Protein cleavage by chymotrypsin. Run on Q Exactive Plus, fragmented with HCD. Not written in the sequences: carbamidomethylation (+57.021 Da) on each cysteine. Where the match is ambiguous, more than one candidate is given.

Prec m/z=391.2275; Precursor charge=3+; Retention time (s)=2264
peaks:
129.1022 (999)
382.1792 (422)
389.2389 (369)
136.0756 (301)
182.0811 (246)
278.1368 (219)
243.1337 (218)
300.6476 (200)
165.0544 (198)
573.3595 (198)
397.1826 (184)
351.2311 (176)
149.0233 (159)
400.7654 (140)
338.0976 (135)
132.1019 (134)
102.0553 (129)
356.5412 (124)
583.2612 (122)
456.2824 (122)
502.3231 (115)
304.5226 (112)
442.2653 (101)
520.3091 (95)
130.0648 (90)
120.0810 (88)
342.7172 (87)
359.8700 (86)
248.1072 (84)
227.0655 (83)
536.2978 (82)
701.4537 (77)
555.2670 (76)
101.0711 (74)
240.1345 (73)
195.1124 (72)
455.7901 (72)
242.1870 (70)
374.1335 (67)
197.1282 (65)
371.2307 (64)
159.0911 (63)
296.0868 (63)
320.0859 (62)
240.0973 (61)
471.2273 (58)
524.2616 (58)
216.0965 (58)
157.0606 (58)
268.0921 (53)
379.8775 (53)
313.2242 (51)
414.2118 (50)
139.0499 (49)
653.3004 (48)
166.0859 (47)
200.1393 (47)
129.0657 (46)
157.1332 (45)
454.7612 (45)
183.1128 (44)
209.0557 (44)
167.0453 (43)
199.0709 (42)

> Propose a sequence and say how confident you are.
NEQVKAIKEL
Assignment confidence: 0.99

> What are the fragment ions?
y1 +L 132.1019, y3 +KE 389.2389, y4 +I 502.3231, y5 +A 573.3595, y6 +K 701.4537, y6++ 351.2311, y7++ +V 400.7654, y2-H2O 243.1337, y3-H2O 371.2307, y6-NH3++ 342.7172, y8-H2O++ 455.7901, y8-NH3++ 456.2824, y9-H2O++ 520.3091, b2-NH3 227.0655, a2 216.0965, internal KAI 313.2242, internal AIKE 442.2653, Imm-Q 101.0711, Imm-E 102.0553

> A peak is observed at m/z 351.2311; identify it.
Peak m/z 351.2311 -> y6++: the last 6 residues (KAIKEL), charge 2+.

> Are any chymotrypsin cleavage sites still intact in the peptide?
None.

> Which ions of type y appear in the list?
y1, y3, y4, y5, y6 and y7.